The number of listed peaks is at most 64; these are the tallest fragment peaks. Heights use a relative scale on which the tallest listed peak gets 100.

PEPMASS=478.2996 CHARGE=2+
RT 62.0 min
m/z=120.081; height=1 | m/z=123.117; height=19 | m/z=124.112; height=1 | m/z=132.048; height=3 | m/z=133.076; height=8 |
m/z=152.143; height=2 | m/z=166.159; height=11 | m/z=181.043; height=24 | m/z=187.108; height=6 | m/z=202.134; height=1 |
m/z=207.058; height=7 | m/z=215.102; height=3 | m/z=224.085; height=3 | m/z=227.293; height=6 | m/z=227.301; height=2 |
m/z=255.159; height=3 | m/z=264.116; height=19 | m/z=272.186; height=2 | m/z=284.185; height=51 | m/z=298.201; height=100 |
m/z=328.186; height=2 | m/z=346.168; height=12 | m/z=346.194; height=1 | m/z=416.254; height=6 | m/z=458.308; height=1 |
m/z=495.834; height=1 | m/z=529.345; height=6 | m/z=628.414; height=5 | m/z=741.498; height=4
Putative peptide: DVLVAIGLR
Estimated confidence: fairly high
Explained intensity: 9%
Bond coverage: 4 of 8
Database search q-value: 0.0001
Organism: Homo sapiens
Measured neutral mass: 954.585 Da
Order taken from the database: D1-V2, I6-R9
Annotated peaks: y4 (458.308); y5 +A (529.345); y6 +V (628.414); y7 +L (741.498); b2 +DV (215.102); b3 +L (328.186); a2 (187.108)

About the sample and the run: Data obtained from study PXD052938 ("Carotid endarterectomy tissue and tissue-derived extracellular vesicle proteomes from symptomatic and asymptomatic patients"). Origin (species): Homo sapiens. Digestion enzyme: trypsin. Recorded with HCD fragmentation (instrument: Orbitrap Exploris 480).